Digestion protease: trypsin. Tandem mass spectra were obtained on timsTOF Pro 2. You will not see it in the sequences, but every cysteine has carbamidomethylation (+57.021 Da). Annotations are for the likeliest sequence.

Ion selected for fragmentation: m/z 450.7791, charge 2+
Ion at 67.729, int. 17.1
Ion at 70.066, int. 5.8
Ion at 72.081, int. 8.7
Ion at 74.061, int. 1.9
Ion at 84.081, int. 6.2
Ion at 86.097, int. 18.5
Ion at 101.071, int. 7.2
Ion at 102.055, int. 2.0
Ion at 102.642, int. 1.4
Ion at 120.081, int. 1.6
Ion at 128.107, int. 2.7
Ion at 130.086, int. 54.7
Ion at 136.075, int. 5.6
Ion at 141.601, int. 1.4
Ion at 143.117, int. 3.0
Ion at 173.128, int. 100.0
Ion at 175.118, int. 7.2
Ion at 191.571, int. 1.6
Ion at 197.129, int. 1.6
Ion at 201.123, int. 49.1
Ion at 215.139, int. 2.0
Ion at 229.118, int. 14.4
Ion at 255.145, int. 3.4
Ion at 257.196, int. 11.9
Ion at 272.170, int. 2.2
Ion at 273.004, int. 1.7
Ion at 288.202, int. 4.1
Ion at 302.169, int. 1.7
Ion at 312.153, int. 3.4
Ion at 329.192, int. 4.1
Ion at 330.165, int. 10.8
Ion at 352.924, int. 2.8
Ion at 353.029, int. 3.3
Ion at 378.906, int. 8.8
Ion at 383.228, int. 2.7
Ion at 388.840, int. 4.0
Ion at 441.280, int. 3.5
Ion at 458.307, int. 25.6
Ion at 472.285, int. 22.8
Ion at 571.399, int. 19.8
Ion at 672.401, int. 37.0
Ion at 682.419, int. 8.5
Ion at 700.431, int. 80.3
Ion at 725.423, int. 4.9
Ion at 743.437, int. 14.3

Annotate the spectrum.
imm(V): 72.081
a1+: 74.061
imm(L/I): 86.097
imm(E): 102.055
a2+: 173.128
y1+: 175.118
b2+: 201.123
internal VE: 229.118
y2+: 288.202
a3+: 302.169
b3-H2O+: 312.153
b3+: 330.165
y4-NH3+: 441.280
y4+: 458.307
y6-H2O+: 682.419
y6+: 700.431

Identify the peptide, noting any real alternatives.
TVEIGIIR
Confidence in the match: secure, 99%

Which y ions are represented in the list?
y1, y2, y4 and y6.

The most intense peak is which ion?
The m/z 173.128 peak is a2+, meaning the first 2 residues (TV), charge 1+, minus CO.